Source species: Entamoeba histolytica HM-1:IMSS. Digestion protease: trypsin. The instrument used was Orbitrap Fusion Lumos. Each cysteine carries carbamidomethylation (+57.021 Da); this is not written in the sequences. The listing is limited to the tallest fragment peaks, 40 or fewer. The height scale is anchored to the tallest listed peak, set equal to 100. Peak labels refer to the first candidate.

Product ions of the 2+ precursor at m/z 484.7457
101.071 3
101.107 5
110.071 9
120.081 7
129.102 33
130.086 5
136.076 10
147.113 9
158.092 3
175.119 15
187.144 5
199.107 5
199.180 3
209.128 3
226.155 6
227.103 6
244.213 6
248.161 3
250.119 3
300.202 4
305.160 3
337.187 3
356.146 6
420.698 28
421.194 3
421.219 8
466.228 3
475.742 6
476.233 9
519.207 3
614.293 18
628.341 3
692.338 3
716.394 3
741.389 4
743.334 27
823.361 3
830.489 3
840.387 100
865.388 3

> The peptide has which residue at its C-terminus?
R = arginine.

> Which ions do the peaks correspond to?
{"840.387": "y6", "420.698": "y6++", "743.334": "y5", "614.293": "y4", "175.119": "y1", "136.076": "imm(Y)", "476.233": "prec-NH3++", "120.081": "imm(F)", "475.742": "prec-H2O++", "227.103": "internal PE", "226.155": "b2", "356.146": "internal PEE", "199.107": "internal PE-CO", "101.107": "a1", "823.361": "y6-NH3", "209.128": "b2-NH3", "158.092": "y1-NH3", "466.228": "b4-H2O", "519.207": "internal PEEY", "337.187": "b3-H2O", "305.160": "y2-NH3"}

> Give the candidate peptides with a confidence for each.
{"KPEEYFR": 0.99}

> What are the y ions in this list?
y1, y4, y5 and y6.